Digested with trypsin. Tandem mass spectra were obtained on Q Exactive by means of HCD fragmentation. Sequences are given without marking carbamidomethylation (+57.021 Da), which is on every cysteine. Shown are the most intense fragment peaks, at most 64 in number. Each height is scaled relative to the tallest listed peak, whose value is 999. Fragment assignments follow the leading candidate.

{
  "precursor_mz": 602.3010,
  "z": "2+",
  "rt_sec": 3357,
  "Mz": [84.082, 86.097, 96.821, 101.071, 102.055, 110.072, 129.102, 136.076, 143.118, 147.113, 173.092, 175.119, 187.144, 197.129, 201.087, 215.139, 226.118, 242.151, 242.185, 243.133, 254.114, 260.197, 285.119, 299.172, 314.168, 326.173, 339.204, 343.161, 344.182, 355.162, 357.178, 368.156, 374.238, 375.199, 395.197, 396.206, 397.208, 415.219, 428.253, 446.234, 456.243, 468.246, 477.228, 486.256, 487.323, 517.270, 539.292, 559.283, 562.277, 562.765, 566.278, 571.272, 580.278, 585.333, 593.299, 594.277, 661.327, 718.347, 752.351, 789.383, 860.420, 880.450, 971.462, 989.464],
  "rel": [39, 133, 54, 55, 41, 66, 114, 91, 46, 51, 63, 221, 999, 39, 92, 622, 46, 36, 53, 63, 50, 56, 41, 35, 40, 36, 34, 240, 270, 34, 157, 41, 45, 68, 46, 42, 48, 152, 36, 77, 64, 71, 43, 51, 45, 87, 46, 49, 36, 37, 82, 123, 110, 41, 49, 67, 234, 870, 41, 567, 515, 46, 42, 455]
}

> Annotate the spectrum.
{"immonium L/I": 86.097, "immonium E": 102.055, "internal-EA-CO": 173.092, "y1": 175.119, "a2": 187.144, "b2-H2O": 197.129, "internal-EA": 201.087, "b2": 215.139, "internal-LE": 243.133, "internal-LEA": 314.168, "b3-H2O": 326.173, "internal-AAAE": 343.161, "b3": 344.182, "y3": 375.199, "y9^2": 395.197, "b4-H2O": 397.208, "b4": 415.219, "y4": 446.234, "b5-H2O": 468.246, "b5": 486.256, "y5": 517.270, "p-H2O^2": 593.299, "y7": 661.327, "y8": 718.347, "y9": 789.383, "y10": 860.420, "y11-H2O": 971.462, "y11": 989.464}

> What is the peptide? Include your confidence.
TLEAAGGSAAAER
ID confidence: 0.99

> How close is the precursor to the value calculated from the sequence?
The theoretical value, m/z 602.3018, yields a relative error of -1.4 ppm.

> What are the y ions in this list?
y1, y3, y4, y5, y7, y8, y9, y10 and y11.

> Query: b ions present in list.
b2, b3, b4 and b5.

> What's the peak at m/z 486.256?
Peak m/z 486.256 -> b5: the first 5 residues (TLEAA), charge 1+.